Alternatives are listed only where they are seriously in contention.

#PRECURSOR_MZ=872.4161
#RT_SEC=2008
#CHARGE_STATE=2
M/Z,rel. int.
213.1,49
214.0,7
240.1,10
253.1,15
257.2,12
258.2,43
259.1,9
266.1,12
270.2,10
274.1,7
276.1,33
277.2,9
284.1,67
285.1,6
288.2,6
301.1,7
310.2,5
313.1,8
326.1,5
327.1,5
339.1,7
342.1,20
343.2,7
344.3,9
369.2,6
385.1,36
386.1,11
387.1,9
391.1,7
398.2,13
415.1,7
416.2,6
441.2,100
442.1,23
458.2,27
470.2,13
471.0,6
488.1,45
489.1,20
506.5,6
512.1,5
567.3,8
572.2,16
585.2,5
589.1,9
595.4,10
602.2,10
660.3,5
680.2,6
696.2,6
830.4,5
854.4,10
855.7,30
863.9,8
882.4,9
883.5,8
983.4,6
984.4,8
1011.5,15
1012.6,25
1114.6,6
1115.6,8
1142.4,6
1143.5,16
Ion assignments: y2 (276.1), y3 (391.1), y4 (488.1), y5 (602.2), b2 (270.2), b3 (385.1), b5 (595.4), b6 (696.2), b8 (882.4), b9 (1011.5), b10 (1142.4), y2-H2O (258.2), y4-H2O (470.2), y5-NH3 (585.2), b2-NH3 (253.1), a5 (567.3), a9 (983.4), a10 (1114.6), b3 isotope (386.1), y4 isotope (489.1)
Call: LRDPLTGEEMNPDEK (confidence 0.99)
PTMs: none
Monoisotopic mass: 1742.8145 Da
Error: +1.8 ppm
Intensity explained: 33%
Cleavages seen: 10 of 14
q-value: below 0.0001
Taxon: Bacillus subtilis
Residues whose order the peaks leave open: L1-R2, P4-L5, G7-E8, E14-K15

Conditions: Taxon: Bacillus subtilis subsp. subtilis NCIB 3610 = ATCC 6051 = DSM 10. Recorded for this sample: strain: NCIB 3610; material: pellicle biofilm cells; time: 28 h. The protease used was trypsin. For these spectra the fragmentation method was HCD. Low-resolution MS/MS; allow 0.5 m/z on fragment masses.